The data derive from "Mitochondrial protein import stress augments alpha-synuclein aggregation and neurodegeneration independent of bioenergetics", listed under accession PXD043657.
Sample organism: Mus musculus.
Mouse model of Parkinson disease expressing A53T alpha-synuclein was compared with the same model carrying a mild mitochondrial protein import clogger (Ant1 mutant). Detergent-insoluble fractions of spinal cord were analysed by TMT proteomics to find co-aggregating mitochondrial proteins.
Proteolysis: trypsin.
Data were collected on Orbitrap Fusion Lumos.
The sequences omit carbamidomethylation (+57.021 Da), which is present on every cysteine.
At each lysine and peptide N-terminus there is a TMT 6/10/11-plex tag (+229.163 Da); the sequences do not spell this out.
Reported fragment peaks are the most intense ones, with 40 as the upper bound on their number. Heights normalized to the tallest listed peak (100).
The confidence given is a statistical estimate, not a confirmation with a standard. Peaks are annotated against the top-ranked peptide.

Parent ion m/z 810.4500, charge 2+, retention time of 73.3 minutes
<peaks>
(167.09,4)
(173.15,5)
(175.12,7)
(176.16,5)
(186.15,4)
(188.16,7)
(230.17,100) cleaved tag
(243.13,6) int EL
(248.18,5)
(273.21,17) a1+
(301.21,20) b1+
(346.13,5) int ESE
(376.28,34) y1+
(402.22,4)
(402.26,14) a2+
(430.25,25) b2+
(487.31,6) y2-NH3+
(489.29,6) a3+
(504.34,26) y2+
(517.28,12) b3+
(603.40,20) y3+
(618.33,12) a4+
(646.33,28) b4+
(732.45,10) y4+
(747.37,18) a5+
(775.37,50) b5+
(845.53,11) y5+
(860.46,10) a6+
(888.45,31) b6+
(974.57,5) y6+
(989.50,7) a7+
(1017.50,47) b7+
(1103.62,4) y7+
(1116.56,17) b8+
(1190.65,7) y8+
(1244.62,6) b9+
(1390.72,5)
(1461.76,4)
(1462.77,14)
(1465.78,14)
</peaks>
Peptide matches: {"AESEELEVQK": "very strong"}
PTMs: only the fixed ones
Formula: C64[13C]8H120N14[15N]2O25
Precursor error: +2.2 ppm
Explained intensity: 88%
Bonds covered: 9 of 9
Protein match: SRC kinase signaling inhibitor 1 (Srcin1, Q9QWI6)
Protein positions: 1108-1117